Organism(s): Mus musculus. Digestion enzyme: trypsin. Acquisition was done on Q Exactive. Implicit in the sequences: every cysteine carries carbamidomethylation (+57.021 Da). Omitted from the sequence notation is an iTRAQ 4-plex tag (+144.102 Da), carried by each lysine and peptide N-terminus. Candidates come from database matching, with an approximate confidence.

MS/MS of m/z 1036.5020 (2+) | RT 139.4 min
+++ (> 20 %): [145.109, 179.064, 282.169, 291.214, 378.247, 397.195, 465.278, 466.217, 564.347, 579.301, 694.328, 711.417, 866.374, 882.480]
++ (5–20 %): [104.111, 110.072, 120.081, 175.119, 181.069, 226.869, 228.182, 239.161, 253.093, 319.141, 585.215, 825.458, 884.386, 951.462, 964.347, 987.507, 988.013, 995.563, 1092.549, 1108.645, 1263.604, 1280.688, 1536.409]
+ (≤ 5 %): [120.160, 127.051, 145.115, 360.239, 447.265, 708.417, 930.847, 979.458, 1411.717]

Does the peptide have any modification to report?
Yes, namely phosphorylation on S3.

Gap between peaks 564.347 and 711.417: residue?
A difference of 147.070 is observed; it matches phenylalanine (F), residue mass 147.068.

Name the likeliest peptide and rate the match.
1) HDS(ph)LDGDILGNFVSSK	0.99

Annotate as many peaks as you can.
H immonium at 110.072, F immonium at 120.081, tag ion at 145.109, b1 at 282.169, y1 at 291.214, internal GNF at 319.141, y2-H2O at 360.239, y2 at 378.247, b2 at 397.195, y3-H2O at 447.265, y3 at 465.278, b3-H3PO4 at 466.217, y4 at 564.347, b4-H3PO4 at 579.301, b5-H3PO4 at 694.328, y5 at 711.417, y6 at 825.458, b7-H3PO4 at 866.374, y7 at 882.480, b7 at 964.347, b8-H3PO4 at 979.458, precursor-H3PO4^2+ at 987.507, precursor-H3PO4^2+ isotope at 988.013, y8 at 995.563, b9-H3PO4 at 1092.549, y9 at 1108.645, b11-H3PO4 at 1263.604, y11 at 1280.688

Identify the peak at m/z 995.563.
m/z 995.563: y8, the last 8 residues (LGNFVSSK), charge 1+.

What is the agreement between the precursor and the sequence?
m/z (calc) = 1036.5006; error = +1.3 ppm.

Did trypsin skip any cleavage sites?
No, none.

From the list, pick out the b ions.
b1, b2 and b7.